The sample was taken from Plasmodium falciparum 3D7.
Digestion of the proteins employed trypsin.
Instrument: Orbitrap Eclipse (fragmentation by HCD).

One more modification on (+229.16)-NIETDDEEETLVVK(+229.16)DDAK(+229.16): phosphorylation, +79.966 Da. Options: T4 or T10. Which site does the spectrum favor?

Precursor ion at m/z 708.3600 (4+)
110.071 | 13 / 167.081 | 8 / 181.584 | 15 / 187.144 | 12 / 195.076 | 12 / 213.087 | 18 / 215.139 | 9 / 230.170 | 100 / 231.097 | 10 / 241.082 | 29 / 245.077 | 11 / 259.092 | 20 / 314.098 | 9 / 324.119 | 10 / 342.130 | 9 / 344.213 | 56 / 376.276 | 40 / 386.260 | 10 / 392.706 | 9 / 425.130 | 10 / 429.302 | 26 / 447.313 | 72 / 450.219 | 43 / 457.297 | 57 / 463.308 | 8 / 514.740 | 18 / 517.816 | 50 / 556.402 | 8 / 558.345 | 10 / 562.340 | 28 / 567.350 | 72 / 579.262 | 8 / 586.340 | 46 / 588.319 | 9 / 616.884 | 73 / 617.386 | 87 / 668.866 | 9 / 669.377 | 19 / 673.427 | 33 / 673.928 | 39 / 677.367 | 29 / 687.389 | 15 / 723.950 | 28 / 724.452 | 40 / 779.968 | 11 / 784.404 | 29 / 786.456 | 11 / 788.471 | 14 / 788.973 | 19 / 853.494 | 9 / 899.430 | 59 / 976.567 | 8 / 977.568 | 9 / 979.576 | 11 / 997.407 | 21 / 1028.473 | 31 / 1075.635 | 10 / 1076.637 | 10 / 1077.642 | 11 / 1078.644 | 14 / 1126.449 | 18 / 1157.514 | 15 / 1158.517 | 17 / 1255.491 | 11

T4 accounts for y9^2+ at 723.950, b6 at 997.407 and b7 at 1126.449, which T10 cannot do. Answer: T4 ((+229.16)-NIET(+79.97)DDEEETLVVK(+229.16)DDAK(+229.16)).

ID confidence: near certain, 99%
Marked peaks:
187.14 → internal TL-CO
213.09 → internal ET-H2O
215.14 → internal TL
230.17 → whole tag
231.10 → internal ET
241.08 → internal EE-H2O
245.08 → internal DE
259.09 → internal EE
344.21 → b1
376.28 → y1
429.30 → a2
447.31 → y2
457.30 → b2
517.82 → y5^2+
556.40 → internal VVK(+229.16)
558.35 → a3
562.34 → y3
567.35 → y6^2+
586.34 → b3
588.32 → internal K(+229.16)DD
616.88 → y7^2+
617.39 → y7^2+ M+1
669.38 → b4-H3PO4
673.43 → y8^2+
673.93 → y8^2+ M+1
677.37 → y4
687.39 → internal VK(+229.16)DD
723.95 → y9^2+
724.45 → y9^2+ M+1
784.40 → b5-H3PO4
788.47 → y10^2+
788.97 → y10^2+ M+1
899.43 → b6-H3PO4
997.41 → b6
1028.47 → b7-H3PO4
1126.45 → b7
1157.51 → b8-H3PO4
1158.52 → b8-H3PO4 M+1
1255.49 → b8